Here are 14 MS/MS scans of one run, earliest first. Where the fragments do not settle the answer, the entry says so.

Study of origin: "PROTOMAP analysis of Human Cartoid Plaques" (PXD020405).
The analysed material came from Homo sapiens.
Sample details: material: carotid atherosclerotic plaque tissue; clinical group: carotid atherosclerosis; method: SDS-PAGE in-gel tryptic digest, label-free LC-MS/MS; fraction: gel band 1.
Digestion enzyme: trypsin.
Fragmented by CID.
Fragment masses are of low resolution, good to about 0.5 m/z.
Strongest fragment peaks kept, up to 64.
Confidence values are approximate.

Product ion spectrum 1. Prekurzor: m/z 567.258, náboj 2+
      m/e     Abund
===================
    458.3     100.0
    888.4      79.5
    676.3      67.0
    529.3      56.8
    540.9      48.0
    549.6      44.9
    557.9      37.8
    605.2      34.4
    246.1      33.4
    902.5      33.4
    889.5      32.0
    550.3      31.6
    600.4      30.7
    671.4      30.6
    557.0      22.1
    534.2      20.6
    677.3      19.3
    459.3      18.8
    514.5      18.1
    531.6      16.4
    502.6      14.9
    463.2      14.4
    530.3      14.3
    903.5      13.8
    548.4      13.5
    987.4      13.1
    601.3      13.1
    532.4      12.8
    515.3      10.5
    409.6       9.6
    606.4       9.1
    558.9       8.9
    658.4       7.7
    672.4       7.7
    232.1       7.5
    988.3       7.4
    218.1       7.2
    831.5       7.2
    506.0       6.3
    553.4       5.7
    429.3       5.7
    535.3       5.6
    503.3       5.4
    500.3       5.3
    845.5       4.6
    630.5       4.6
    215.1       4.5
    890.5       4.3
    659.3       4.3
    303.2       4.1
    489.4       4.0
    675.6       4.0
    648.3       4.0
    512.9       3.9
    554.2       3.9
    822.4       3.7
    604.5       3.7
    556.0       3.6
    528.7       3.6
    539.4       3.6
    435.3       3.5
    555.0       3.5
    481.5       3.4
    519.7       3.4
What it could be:
- AC(pam)GC(cam)AAAPDVK | likely
Matched peaks: {"a2": 218.1, "b2 or y2": 246.1, "b3": 303.2, "a4": 435.3, "y4": 458.3, "y4 M+1": 459.3, "b4": 463.2, "y5": 529.3, "y5 M+1": 530.3, "y10(2+)": 531.6, "b5": 534.2, "b5 M+1": 535.3, "p-H2O(2+)": 557.9, "y6": 600.4, "y6 M+1": 601.3, "b6": 605.2, "b6 M+1": 606.4, "a7": 648.3, "b7-H2O": 658.4, "b7-H2O M+1": 659.3, "y7": 671.4, "y7 M+1": 672.4, "b7": 676.3, "b7 M+1": 677.3, "y8": 831.5, "y9 or b9": 888.4, "b10": 987.4, "b10 M+1": 988.3}

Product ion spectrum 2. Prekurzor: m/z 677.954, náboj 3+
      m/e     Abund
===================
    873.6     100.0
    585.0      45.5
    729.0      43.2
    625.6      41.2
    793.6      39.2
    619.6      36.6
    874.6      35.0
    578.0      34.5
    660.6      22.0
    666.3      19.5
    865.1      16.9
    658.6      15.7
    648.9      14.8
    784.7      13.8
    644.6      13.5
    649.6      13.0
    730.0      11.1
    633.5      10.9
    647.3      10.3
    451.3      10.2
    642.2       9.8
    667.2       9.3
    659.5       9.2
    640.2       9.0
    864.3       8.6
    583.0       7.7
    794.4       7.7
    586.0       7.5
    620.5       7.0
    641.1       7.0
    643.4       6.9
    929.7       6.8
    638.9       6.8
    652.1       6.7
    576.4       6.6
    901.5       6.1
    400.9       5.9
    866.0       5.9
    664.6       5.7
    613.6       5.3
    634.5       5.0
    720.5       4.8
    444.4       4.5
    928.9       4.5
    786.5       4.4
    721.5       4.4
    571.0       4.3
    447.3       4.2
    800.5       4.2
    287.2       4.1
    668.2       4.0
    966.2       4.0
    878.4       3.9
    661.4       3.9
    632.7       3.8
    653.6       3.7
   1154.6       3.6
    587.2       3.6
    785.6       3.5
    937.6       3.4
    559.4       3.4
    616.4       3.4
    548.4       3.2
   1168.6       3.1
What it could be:
- TGQC(cam)EC(cam)QPGITGQHC(pam)ER | likely
Matched peaks: {"b4": 447.3, "y7(2+)": 451.3, "y10(2+)": 585.0, "y15(3+)": 625.6, "y11-NH3(2+) or y11-H2O(2+)": 640.2, "y16(3+)": 644.6, "y11(2+)": 648.9, "y12(2+)": 729.0, "y13(2+)": 793.6, "y6": 800.5, "b7": 864.3, "b15(2+)": 865.1, "y14(2+)": 873.6, "y7": 901.5, "y15(2+)": 937.6, "y16(2+)": 966.2, "y10": 1168.6}

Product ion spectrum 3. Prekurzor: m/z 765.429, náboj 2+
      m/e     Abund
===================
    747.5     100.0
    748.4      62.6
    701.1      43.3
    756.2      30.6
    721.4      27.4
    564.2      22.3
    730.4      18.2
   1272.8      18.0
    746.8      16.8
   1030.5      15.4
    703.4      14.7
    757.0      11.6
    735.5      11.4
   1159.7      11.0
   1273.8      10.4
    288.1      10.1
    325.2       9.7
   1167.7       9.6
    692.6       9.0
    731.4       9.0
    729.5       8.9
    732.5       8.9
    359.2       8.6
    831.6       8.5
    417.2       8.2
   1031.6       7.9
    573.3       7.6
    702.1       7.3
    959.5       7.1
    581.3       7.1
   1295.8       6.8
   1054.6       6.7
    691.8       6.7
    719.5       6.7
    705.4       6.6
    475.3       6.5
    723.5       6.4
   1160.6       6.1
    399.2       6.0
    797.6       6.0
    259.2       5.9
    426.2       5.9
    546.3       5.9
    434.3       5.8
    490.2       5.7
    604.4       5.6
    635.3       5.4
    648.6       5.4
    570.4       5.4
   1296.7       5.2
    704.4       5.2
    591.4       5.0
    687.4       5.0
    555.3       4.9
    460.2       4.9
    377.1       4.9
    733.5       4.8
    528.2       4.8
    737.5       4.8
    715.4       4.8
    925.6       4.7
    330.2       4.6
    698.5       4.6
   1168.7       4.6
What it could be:
- KKLEAQVQELQSK as its M+1 isotope | probable
PTMs: none
Theoretical neutral mass: 1527.8621 Da
Matched peaks: {"y4": 475.3, "b5": 570.4, "y5": 604.4, "b6": 698.5, "y12(2+)": 701.1, "y6-NH3": 715.4, "y6": 732.5, "y6 M+1": 733.5, "p-H2O(2+)": 756.2, "b7": 797.6, "y7": 831.6, "b8": 925.6, "y8": 959.5, "y9": 1030.5, "y9 M+1": 1031.6, "b9": 1054.6, "y10": 1159.7, "y10 M+1": 1160.6, "b10": 1167.7, "b10 M+1": 1168.7, "y11": 1272.8, "y11 M+1": 1273.8, "b11": 1295.8, "b11 M+1": 1296.7}

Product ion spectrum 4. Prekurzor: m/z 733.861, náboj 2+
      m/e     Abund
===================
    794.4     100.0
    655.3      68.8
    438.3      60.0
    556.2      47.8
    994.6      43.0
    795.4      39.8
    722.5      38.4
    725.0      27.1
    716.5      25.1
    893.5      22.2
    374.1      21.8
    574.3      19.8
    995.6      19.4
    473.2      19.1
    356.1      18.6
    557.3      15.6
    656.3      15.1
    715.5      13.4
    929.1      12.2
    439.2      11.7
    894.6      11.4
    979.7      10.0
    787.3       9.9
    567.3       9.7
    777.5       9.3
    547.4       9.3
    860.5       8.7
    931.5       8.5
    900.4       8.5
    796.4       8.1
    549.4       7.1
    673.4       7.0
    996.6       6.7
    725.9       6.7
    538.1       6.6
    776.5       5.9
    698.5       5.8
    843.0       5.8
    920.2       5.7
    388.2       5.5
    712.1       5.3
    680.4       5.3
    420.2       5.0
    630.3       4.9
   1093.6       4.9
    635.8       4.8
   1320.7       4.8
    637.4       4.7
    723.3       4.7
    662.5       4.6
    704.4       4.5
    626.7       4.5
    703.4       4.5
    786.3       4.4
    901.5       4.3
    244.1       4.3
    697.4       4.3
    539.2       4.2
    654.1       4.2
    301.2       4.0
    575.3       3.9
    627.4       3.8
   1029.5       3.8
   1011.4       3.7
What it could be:
- (fo)-ESEVTVGGLEPGHK | probable
PTMs: formylation on the N-terminus
Theoretical neutral mass: 1465.7049 Da
Matched peaks: {"b3-H2O": 356.1, "b3": 374.1, "y4-H2O": 420.2, "y4": 438.3, "y4 M+1": 439.2, "b4": 473.2, "y11(2+)": 547.4, "y5-H2O": 549.4, "b5-H2O": 556.2, "b5-H2O M+1": 557.3, "y5": 567.3, "b5": 574.3, "b5 M+1": 575.3, "b6-H2O or y13(2+)": 655.3, "b6": 673.4, "y6": 680.4, "p-H2O(2+)": 725.0, "y8-H2O": 776.5, "b8": 787.3, "y8": 794.4, "y8 M+1": 795.4, "y9": 893.5, "y9 M+1": 894.6, "b9": 900.4, "b9 M+1": 901.5, "y10": 994.6, "y10 M+1": 995.6, "b10-H2O": 1011.4, "b10": 1029.5, "y11": 1093.6, "b13": 1320.7}

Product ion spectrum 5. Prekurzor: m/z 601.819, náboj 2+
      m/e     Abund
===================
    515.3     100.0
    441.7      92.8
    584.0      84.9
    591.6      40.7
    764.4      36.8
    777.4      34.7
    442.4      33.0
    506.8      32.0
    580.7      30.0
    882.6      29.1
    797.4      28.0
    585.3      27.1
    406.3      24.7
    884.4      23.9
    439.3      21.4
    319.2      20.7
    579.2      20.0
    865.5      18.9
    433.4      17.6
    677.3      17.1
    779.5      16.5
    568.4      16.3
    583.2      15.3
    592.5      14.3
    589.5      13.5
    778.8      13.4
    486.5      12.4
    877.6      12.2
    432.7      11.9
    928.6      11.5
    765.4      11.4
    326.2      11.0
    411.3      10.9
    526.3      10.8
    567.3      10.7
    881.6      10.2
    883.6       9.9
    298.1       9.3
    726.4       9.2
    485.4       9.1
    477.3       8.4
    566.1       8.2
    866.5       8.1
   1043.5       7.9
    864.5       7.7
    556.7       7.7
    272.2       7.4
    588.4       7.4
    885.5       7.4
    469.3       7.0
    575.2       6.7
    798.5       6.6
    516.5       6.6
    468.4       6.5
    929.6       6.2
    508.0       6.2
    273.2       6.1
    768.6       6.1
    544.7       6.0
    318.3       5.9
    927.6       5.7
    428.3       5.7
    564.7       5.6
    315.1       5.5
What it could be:
- (fo)-TPVLSAEASTAK | probable
PTMs: formylation on the N-terminus
Theoretical neutral mass: 1201.6190 Da
Matched peaks: {"a3": 298.1, "y3": 319.2, "b3": 326.2, "y4": 406.3, "a4": 411.3, "b4": 439.3, "y5": 477.3, "b5": 526.3, "y6-H2O": 588.4, "y7": 677.3, "b7": 726.4, "y8": 764.4, "y8 M+1": 765.4, "b8": 797.4, "b8 M+1": 798.5, "y9": 877.6, "b9": 884.4, "b9 M+1": 885.5}

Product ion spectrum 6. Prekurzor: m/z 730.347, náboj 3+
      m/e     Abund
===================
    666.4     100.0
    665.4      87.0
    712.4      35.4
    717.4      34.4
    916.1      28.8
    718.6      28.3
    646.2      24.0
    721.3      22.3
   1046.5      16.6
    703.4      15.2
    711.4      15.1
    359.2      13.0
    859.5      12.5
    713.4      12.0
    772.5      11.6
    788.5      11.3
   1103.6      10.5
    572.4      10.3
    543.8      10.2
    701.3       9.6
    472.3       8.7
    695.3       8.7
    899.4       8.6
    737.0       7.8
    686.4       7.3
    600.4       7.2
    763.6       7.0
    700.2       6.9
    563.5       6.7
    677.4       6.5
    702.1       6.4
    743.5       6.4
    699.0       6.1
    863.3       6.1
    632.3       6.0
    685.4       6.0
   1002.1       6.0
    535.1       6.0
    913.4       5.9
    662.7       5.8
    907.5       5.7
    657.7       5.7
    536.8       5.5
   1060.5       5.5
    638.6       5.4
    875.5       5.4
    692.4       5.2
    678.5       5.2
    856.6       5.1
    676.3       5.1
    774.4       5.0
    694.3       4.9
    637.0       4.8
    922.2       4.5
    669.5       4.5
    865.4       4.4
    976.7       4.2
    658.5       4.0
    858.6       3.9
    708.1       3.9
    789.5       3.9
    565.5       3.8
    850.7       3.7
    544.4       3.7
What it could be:
- VSC(cam)ISSHGAFGPNSAAC(pam)LPSR | probable
PTMs: carbamidomethylation on C3 and propionamide on C17
Theoretical neutral mass: 2188.0154 Da
Matched peaks: {"y3": 359.2, "y4": 472.3, "y11(2+)": 572.4, "y12(2+) or y5": 646.2, "b14(2+)": 701.3, "y6": 717.4, "b15(2+)": 737.0, "b16(2+)": 772.5, "y7": 788.5, "y7 M+1": 789.5, "b17(2+)": 859.5, "y8": 875.5, "b9": 899.4, "b18(2+)": 916.1, "y19(2+)": 1002.1, "b10": 1046.5, "b11": 1103.6}

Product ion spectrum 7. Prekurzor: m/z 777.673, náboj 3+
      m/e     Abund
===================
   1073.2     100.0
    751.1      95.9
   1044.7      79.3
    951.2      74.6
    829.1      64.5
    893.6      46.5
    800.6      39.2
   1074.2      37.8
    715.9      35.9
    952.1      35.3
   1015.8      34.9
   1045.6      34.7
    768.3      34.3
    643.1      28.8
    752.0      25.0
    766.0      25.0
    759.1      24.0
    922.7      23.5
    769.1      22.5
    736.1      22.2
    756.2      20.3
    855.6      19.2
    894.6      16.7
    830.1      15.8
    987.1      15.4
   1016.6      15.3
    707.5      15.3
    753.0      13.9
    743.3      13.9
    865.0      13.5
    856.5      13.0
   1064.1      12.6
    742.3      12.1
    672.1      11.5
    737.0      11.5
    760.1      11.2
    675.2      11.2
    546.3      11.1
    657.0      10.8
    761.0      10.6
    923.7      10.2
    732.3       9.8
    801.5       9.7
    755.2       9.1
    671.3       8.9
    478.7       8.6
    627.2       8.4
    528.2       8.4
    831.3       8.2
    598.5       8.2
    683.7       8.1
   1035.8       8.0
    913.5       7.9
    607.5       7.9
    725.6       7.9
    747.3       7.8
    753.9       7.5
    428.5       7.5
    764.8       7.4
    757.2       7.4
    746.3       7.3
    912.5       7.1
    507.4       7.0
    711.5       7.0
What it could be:
- GEDEDE(cam)VSEAQETPDHAIFR | unlikely
- GEDEDEVSEAQE(cam)TPDHAIFR | unlikely
- GEDEDEVSE(cam)AQETPDHAIFR | unlikely
- GED(cam)EDEVSEAQETPDHAIFR | unlikely
Matched peaks for the first candidate: {"y7(2+)": 428.5, "b5": 546.3, "y10(2+)": 607.5, "y11(2+) or y5": 643.1, "y12(2+)": 707.5, "y18(3+)": 715.9, "b6": 732.3, "y13(2+)": 751.1, "y14(2+)": 800.6, "y7": 855.6, "y7 M+1": 856.5, "y15(2+)": 893.6, "b16(2+)": 913.5, "y16(2+)": 951.2, "y17(2+)": 1015.8, "y18(2+)": 1073.2}

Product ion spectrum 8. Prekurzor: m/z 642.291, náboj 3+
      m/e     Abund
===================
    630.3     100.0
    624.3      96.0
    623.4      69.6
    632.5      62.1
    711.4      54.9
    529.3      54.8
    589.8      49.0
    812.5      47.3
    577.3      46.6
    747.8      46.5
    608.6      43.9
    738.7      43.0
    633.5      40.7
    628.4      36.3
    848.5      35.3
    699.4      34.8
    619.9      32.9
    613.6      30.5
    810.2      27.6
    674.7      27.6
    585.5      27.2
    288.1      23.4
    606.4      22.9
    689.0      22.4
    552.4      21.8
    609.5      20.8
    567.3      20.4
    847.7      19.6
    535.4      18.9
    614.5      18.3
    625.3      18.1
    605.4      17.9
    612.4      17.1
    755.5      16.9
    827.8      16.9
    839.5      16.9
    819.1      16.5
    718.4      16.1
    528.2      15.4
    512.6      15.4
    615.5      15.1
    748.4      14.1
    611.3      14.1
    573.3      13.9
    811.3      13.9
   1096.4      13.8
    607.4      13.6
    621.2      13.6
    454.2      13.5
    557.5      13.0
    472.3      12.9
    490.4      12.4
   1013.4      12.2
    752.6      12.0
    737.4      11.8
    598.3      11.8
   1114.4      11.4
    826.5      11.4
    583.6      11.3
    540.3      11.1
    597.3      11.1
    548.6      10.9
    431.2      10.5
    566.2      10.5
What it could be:
- (fo)-EIC(cam)PAGHGYTYASSDIR | probable
PTMs: formylation on the N-terminus and carbamidomethylation on C3
Theoretical neutral mass: 1923.8421 Da
Matched peaks: {"y2": 288.1, "b3": 431.2, "y4-H2O": 472.3, "y4": 490.4, "b4": 528.2, "y15(3+)": 552.4, "y10(2+)": 567.3, "y5": 577.3, "b11-H2O(2+) or y6-H2O": 630.3, "b12(2+)": 674.7, "y13(2+)": 699.4, "b13(2+)": 718.4, "y14(2+)": 747.8, "y15(2+)": 827.8, "b9": 1013.4, "b10": 1114.4}

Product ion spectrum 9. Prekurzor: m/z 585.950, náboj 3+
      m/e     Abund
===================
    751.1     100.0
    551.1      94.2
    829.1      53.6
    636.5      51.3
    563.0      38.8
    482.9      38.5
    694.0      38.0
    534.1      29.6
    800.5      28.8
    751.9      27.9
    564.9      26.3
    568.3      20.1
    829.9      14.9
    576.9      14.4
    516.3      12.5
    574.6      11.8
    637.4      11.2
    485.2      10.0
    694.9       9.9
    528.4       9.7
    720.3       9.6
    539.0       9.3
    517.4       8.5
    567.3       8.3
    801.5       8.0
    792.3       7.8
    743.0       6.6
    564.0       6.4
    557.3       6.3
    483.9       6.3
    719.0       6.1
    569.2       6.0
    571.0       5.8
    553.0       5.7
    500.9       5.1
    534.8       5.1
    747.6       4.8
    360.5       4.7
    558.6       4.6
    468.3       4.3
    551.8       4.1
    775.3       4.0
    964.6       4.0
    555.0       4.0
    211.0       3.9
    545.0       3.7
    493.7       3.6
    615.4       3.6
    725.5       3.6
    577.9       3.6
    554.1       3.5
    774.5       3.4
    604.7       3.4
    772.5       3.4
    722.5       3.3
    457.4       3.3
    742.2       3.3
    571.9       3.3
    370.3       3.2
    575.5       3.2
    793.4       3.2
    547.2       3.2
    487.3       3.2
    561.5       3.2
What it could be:
- VGVNDFC(cam)PM(ox)GFGVK(cam)R | likely
- VGVNDFC(cam)P(ox)MGFGVK(cam)R | unlikely
Matched peaks for the first candidate: {"b4": 370.3, "y8(2+)": 482.9, "b5": 485.2, "y4": 516.3, "y13(3+)": 534.1, "y9(2+)": 563.0, "y10(2+)": 636.5, "y11(2+)": 694.0, "y6": 720.3, "y12(2+)": 751.1, "b7": 792.3, "b7 M+1": 793.4, "y13(2+)": 800.5, "y14(2+)": 829.1, "y8": 964.6}

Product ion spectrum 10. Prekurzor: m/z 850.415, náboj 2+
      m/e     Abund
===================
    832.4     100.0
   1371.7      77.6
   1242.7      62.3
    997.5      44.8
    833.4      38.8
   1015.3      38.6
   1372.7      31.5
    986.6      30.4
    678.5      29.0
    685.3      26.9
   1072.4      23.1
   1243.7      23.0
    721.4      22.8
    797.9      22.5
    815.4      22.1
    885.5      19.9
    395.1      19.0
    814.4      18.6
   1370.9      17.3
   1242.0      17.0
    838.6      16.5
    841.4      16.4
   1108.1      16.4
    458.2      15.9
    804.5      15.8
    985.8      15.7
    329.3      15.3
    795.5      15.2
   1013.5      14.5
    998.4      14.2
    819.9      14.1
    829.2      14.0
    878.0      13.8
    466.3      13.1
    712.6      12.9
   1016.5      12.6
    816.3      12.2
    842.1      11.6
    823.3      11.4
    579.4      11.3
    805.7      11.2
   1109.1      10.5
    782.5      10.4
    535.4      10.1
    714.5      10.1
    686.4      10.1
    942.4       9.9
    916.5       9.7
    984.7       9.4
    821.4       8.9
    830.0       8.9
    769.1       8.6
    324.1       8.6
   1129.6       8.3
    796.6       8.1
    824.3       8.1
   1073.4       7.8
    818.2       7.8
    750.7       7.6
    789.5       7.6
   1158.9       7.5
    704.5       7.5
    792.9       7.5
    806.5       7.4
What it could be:
- (fo)-VGGEESEVTVGGLEPGR | probable
PTMs: formylation on the N-terminus
Theoretical neutral mass: 1698.8061 Da
Matched peaks: {"y3": 329.3, "y4": 458.2, "y7": 685.3, "y7 M+1": 686.4, "b8": 815.4, "b8 M+1": 816.3, "p-H2O(2+)": 841.4, "y9": 885.5, "b9": 916.5, "y10": 984.7, "b10-H2O": 997.5, "b10-H2O M+1": 998.4, "b10": 1015.3, "b11": 1072.4, "b11 M+1": 1073.4, "b12": 1129.6, "b13": 1242.7, "b13 M+1": 1243.7, "b14": 1371.7, "b14 M+1": 1372.7}

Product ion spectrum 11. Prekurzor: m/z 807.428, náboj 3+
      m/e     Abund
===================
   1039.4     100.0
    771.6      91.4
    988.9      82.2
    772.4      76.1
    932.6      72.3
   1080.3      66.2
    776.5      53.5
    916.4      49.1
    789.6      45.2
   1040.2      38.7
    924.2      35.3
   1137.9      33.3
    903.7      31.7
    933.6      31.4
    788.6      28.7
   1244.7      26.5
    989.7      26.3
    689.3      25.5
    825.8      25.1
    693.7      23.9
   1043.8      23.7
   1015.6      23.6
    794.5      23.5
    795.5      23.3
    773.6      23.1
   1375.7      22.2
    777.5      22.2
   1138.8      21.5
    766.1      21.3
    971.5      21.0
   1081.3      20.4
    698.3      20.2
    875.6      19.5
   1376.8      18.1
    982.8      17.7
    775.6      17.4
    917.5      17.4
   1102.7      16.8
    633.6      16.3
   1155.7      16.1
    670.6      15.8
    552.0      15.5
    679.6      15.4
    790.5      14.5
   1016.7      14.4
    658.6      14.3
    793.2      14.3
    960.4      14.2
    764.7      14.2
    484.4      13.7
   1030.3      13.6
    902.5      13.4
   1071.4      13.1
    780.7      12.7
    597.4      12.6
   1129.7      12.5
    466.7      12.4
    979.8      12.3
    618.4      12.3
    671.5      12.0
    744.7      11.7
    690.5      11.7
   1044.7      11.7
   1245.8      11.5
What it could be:
- (fo)-TTLTGLRPGTEYGIGVSAVKEDK | likely
Matched peaks: {"b5-H2O": 484.4, "y11(2+)": 552.0, "y5": 618.4, "y12(2+)": 633.6, "b13-H2O(2+)": 679.6, "y6": 689.3, "y6 M+1": 690.5, "y13(2+)": 698.3, "b15-H2O(2+) or y22(3+)": 764.7, "b7": 771.6, "y7": 776.5, "y7 M+1": 777.5, "y16(2+)": 825.8, "y8": 875.6, "y17(2+)": 903.7, "y9": 932.6, "y9 M+1": 933.6, "y18(2+)": 960.4, "y19(2+)": 988.9, "b20(2+)": 1015.6, "y20(2+)": 1039.4, "b21(2+)": 1080.3, "y11": 1102.7, "b22(2+)": 1137.9, "b11": 1155.7, "b13": 1375.7, "b13 M+1": 1376.8}

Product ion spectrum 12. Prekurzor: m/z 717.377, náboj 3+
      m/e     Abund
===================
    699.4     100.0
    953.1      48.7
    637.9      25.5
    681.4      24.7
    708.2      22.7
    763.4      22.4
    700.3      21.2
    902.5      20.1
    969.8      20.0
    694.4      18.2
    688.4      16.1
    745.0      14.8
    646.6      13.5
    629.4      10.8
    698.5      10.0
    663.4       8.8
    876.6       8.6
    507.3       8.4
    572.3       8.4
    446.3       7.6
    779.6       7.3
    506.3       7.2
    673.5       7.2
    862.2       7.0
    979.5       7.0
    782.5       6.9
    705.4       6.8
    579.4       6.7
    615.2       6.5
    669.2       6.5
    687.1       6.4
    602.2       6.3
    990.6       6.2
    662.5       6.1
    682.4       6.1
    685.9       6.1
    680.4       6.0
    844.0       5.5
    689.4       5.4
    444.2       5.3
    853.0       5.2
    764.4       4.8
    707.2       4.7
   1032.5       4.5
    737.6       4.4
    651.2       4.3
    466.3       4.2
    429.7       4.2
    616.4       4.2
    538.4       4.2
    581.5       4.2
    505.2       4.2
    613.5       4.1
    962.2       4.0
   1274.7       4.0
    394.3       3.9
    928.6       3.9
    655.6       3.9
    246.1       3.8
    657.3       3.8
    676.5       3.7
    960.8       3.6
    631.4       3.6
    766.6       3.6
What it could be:
- (fo)-ASAHAITGPPTELITSEVTAR | likely
Matched peaks: {"y2": 246.1, "y4": 446.3, "b12-H2O(2+)": 572.3, "b6": 579.4, "b12(2+)": 581.5, "b13(2+)": 637.9, "b7": 680.4, "b14(2+)": 694.4, "y13-H2O(2+)": 698.5, "b15(2+)": 745.0, "y7": 763.4, "y7 M+1": 764.4, "b17(2+)": 853.0, "y8": 876.6, "b18(2+)": 902.5, "b19(2+)": 953.1, "b11": 1032.5, "b13": 1274.7}

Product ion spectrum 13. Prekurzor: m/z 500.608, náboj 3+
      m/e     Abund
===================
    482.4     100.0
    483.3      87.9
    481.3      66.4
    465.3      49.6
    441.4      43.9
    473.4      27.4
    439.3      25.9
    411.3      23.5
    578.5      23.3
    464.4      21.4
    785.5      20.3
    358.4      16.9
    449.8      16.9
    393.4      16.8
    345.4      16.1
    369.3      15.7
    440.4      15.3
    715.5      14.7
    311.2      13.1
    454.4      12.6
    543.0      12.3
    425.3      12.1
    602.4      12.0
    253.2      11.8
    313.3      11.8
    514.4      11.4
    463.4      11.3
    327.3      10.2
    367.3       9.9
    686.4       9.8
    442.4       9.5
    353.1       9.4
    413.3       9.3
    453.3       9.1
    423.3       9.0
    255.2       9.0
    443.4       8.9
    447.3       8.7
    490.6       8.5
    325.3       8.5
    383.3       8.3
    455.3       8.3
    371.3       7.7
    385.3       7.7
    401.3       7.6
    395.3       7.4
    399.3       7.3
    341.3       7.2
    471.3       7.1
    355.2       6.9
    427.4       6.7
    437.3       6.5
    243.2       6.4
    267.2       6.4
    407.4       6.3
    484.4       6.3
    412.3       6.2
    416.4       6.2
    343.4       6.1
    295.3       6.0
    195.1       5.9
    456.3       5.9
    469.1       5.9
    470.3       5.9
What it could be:
- LSAED(cam)LVLEGAGLR | unlikely
- LSAE(cam)DLVLEGAGLR | unlikely
Matched peaks for the first candidate: {"y3-H2O": 327.3, "y3": 345.4, "y7(2+)": 358.4, "b4-H2O": 383.3, "b7(2+)": 393.4, "b4": 401.3, "y4": 416.4, "b8(2+)": 449.8, "y9(2+)": 464.4, "y5": 473.4, "b9(2+)": 514.4, "b10(2+)": 543.0, "b11(2+)": 578.5, "y6": 602.4, "b6": 686.4, "y7": 715.5, "b7": 785.5}

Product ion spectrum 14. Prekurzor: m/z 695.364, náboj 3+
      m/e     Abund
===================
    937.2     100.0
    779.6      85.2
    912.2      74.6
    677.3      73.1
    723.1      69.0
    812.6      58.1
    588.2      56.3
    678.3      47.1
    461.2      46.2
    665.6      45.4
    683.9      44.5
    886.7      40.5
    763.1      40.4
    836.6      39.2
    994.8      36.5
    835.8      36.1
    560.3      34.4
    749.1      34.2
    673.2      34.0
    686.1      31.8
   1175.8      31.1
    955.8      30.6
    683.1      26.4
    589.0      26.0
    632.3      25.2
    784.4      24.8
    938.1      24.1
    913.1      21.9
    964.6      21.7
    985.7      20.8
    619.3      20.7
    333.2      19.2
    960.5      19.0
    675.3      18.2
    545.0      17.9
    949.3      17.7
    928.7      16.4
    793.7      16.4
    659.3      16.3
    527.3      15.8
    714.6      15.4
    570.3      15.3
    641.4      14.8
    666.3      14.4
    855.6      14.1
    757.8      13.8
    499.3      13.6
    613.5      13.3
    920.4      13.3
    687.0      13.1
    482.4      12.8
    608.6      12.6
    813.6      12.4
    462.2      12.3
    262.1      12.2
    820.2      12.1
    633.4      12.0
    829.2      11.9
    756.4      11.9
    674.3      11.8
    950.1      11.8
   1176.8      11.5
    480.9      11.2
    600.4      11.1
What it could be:
- LNEAAAGLNQAATE(cam)LVQASR | likely
Matched peaks: {"y2": 262.1, "y3": 333.2, "y4": 461.2, "y4 M+1": 462.2, "y8(2+)": 480.9, "b5": 499.3, "b11(2+)": 527.3, "y5": 560.3, "b6": 570.3, "b13(2+)": 613.5, "y6 or y12(2+)": 673.2, "y14(2+)": 757.8, "b15(2+)": 763.1, "y15(2+)": 793.7, "b16(2+)": 812.6, "y16(2+)": 829.2, "y17-H2O(2+)": 855.6, "b18(2+)": 912.2, "b19(2+)": 955.8, "y8": 960.5}